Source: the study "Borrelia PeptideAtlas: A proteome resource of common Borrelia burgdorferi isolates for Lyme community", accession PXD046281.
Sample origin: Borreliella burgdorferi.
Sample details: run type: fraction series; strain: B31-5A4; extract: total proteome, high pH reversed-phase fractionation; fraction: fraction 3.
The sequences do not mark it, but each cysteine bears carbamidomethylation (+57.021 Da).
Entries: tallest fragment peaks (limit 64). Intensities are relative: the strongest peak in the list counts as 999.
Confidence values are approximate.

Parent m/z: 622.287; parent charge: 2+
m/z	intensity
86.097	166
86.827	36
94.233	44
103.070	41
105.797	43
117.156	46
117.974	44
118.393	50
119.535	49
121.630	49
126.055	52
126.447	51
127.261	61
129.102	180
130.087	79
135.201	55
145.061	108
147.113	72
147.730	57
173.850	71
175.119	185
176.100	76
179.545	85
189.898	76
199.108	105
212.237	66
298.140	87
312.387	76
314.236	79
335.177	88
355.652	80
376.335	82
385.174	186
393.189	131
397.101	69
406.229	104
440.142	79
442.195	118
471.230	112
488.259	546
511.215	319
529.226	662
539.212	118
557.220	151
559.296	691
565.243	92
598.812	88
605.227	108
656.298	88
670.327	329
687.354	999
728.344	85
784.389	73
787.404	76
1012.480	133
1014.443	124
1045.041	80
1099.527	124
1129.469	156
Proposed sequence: KMQADLN(+0.98)KS(+79.97)K - fair, 65%; KMQADLNKS(+79.97)K picked at isotope +1 - speculative, 20%; KMQ(+0.98)ADLNKS(+79.97)K - speculative, 15%
Assignments, taking the likeliest candidate:
m/z 147.11: y1
m/z 442.20: y3
m/z 557.22: y4
m/z 670.33: y5
m/z 393.19: y6 2+
m/z 687.35: b6
m/z 129.10: y1-H2O
m/z 130.09: y1-NH3
m/z 539.21: y4-H2O
m/z 335.18: b6-H2O 2+
m/z 784.39: b7-H2O
m/z 86.10: imm. L/I